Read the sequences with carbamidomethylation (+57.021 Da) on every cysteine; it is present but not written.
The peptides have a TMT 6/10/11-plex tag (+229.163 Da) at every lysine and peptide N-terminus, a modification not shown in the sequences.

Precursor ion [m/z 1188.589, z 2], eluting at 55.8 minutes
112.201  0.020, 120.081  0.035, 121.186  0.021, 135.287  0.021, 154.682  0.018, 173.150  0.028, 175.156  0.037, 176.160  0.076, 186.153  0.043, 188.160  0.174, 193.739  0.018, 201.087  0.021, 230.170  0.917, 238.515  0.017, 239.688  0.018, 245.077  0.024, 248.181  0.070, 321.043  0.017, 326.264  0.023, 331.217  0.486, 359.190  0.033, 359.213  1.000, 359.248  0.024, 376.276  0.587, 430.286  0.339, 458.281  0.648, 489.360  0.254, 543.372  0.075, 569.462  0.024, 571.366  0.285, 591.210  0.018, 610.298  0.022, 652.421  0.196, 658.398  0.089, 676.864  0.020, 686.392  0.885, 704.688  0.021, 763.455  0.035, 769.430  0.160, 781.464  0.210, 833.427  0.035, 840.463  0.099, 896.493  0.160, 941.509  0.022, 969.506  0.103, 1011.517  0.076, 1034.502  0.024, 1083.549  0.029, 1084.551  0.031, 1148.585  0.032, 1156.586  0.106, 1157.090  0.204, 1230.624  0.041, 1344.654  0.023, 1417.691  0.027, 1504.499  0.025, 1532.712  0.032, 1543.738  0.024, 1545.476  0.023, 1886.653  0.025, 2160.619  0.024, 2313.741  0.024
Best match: EVLDM[+15.9949]AENAFDDEYLK (99%)
PTMs: oxidation on M5
Molecular formula: C99[13C]8H164N20[15N]2O36S
Calculated monoisotopic mass: 2375.1608 Da
Backbone bonds with an ion: 11 of 15
Source protein: Ecto-ADP-ribosyltransferase 3 (Art3, Q8R2G4)
Measured neutral mass: 2375.163 Da
Termini: one end was not made by the enzyme
Order not shown by the fragments: A6-F10
Assignments: {"359.213": "b1", "230.170": "whole tag", "686.392": "b4", "458.281": "b2", "376.276": "y1", "331.217": "a1", "430.286": "a2", "571.366": "b3", "489.360": "y2", "781.464": "y4", "1157.090": "precursor-CH4SO(2+) M+1", "652.421": "y3", "896.493": "y5", "769.430": "b5-CH4SO", "1156.586": "precursor-CH4SO(2+)", "969.506": "b7-CH4SO", "840.463": "b6-CH4SO", "658.398": "a4", "1011.517": "y6", "543.372": "a3", "120.081": "imm(F)", "763.455": "y4-H2O", "833.427": "b5", "1084.551": "b8-CH4SO M+1", "1083.549": "b8-CH4SO", "359.248": "y1-NH3", "1543.738": "y11", "245.077": "internal DE", "201.087": "internal AE"}

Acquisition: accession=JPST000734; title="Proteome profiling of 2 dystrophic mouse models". Derived from Mus musculus. Protein digestion was performed with trypsin. Precursors were fragmented using HCD; instrument: Q Exactive.